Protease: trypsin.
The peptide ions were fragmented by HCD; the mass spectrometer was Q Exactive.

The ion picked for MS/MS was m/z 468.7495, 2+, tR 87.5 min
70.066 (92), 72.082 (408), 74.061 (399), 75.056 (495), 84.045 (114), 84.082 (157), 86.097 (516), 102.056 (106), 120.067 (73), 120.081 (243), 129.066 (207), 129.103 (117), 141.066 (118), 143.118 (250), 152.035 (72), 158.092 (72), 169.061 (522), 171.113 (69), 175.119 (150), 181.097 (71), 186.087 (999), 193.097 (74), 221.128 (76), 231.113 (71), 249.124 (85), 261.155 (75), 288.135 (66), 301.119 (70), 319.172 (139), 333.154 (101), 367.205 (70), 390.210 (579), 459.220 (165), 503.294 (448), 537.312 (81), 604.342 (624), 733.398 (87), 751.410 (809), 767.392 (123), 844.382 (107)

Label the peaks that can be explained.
[(175.12, "y1"), (319.17, "y3"), (390.21, "y4"), (503.29, "y5"), (604.34, "y6"), (751.41, "y7"), (186.09, "b2"), (333.15, "b3"), (733.40, "y7-H2O"), (367.21, "y7-H2O²⁺"), (169.06, "b2-NH3"), (158.09, "a2"), (221.13, "int FT-CO"), (231.11, "int FT-H2O"), (249.12, "int FT"), (74.06, "immonium T"), (84.05, "immonium Q-NH3"), (86.10, "immonium L/I"), (120.08, "immonium F")]

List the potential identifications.
GQFTLASGR
Match confidence: 99%

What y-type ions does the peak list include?
y1, y3, y4, y5, y6 and y7.